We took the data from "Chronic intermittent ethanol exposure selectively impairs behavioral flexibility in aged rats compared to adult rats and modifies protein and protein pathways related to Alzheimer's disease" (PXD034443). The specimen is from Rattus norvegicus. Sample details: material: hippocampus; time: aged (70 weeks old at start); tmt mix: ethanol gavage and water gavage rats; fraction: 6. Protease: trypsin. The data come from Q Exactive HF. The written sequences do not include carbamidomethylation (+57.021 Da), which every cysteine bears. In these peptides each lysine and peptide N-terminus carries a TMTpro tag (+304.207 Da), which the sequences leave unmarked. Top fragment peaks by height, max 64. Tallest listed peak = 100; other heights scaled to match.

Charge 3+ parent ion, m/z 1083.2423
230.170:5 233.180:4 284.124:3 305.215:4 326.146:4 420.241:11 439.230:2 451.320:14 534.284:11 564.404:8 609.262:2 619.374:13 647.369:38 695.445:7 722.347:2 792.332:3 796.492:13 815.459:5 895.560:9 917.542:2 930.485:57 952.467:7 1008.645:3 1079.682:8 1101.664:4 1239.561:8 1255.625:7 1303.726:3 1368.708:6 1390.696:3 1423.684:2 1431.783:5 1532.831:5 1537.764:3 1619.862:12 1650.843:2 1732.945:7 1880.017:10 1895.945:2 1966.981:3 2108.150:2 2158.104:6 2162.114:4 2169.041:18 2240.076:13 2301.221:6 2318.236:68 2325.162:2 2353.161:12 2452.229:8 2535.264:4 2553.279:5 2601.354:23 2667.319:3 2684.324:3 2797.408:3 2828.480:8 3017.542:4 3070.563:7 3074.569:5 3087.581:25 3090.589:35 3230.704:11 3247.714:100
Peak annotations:
ion	m/z
y1	451.320
y2	564.404
y3	695.445
y4	796.492
y5	895.560
y6	1008.645
y7	1079.682
y9	1303.726
y11	1431.783
y12	1532.831
y13	1619.862
y14	1732.945
y15	1880.017
y19	2318.236
y22	2601.354
y25	2828.480
b1	420.241
b3	534.284
b4	647.369
b6	815.459
b7	930.485
b10	1255.625
b11	1368.708
b19	2169.041
b20	2240.076
b21	2353.161
b22	2452.229
b23	2553.279
b24	2684.324
b25	2797.408
y19-NH3	2301.221
b23-H2O	2535.264
a4	619.374
a21	2325.162
precursor	3247.714
internal PAD	284.124
internal PNN	326.146
internal PNNI	439.230
internal PADPNN	609.262
intact tag	305.215
Call: DGGIPADPNNIFLSTGASDAIVTMLK and a sodium ion in place of a proton (+21.982 Da), position not fixed by the fragments (fairly high)
Protein: Alanine aminotransferase 1 (Gpt, P25409)